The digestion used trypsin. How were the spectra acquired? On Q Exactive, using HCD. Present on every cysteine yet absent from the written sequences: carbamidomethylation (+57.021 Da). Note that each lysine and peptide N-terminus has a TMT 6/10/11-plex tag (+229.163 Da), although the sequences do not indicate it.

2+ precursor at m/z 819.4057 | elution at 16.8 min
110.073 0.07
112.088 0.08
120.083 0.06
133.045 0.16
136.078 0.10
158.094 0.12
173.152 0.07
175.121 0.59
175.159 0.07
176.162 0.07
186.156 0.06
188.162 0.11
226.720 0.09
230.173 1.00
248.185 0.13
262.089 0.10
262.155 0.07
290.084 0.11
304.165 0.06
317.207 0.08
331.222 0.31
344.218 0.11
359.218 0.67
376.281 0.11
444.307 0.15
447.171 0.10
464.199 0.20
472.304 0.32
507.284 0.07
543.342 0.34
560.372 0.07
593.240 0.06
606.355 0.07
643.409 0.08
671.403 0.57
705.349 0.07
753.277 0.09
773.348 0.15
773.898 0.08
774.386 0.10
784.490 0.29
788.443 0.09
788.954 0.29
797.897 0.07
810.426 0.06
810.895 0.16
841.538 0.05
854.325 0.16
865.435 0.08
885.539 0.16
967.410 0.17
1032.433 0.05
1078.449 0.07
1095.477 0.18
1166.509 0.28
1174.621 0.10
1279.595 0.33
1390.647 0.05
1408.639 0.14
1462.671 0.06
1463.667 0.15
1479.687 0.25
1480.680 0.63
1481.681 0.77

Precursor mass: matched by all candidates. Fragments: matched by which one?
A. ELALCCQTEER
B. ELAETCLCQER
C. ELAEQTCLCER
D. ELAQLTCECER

Answer: D
Matched b and y fragment ions: 9 for A, 10 for B, 11 for C and 17 for D.

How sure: 0.99
Fragment ions: 175.121 = y1, 304.165 = y2, 464.199 = y3, 593.240 = y4, 753.277 = y5, 854.325 = y6, 967.410 = y7, 1095.477 = y8, 1166.509 = y9, 1279.595 = y10, 359.218 = b1, 472.304 = b2, 543.342 = b3, 671.403 = b4, 784.490 = b5, 885.539 = b6, 1174.621 = b8, 158.094 = y1-NH3, 447.171 = y3-NH3, 1078.449 = y8-NH3, 331.222 = a1, 444.307 = a2, 643.409 = a4, 810.895 = precursor-NH3²⁺, 262.089 = int(TC), 290.084 = int(CE), 112.088 = R-NH3 immonium, 133.045 = C(cam) immonium, 230.173 = tag ion